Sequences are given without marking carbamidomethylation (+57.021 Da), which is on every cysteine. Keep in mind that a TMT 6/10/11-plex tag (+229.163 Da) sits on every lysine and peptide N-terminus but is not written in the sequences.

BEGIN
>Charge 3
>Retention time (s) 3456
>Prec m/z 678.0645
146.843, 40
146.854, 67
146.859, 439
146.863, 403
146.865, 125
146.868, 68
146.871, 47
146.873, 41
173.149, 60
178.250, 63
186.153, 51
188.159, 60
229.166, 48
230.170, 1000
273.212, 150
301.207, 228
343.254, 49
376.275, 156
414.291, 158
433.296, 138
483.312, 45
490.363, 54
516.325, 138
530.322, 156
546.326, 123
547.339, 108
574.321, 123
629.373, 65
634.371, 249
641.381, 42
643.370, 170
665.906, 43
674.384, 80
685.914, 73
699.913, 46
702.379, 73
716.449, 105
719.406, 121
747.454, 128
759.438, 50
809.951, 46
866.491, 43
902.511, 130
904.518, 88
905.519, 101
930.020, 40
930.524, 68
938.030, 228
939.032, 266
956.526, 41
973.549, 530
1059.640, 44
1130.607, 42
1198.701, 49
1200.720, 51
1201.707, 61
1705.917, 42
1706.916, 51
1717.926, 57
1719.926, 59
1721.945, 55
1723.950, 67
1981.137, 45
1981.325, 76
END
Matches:
1) ALCQKPEISNGK 99%
Formula: C80[13C]12H157N20[15N]3O25S
Calculated mass: 2031.1755 Da
Error: -1.9 ppm
Intensity explained: 51%
Protein: Sushi domain-containing protein (G3N0S9)
Organism: Bos taurus
Precursor neutral mass: 2031.172 Da
Ions assigned: [(376.275, "y1 +K"), (433.296, "y2 +G"), (547.339, "y3 +N"), (634.371, "y4 +S"), (747.454, "y5 +I"), (973.549, "y7 +PE"), (665.906, "y8++ +K"), (809.951, "y10++ +CQ"), (866.491, "y11++ +L"), (301.207, "b1 +A"), (414.291, "b2 +L"), (574.321, "b3 +C"), (702.379, "b4 +Q"), (1059.640, "b5 +K"), (530.322, "b5++"), (643.370, "b7++ +PE"), (699.913, "b8++ +I"), (956.526, "y7-NH3"), (273.212, "a1"), (546.326, "a3"), (674.384, "a4"), (759.438, "int(LCQK)"), (230.170, "whole tag")]

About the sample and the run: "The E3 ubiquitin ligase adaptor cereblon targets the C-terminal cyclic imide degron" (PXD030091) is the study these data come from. Species in the dataset: Homo sapiens and Bos taurus. The study maps C-terminal cyclic imide post-translational modifications in proteins and tests whether the E3 ligase adaptor cereblon recognises them as degrons. Proteomes of tissues (red blood cells, bovine lens) and human cell lines were profiled by TMT-labelled quantitative proteomics to see how cereblon regulates these modifications globally. Sample details: strain: MM.1S; material: cells. Protein digestion was performed with trypsin. Acquired on Orbitrap Fusion Lumos with HCD.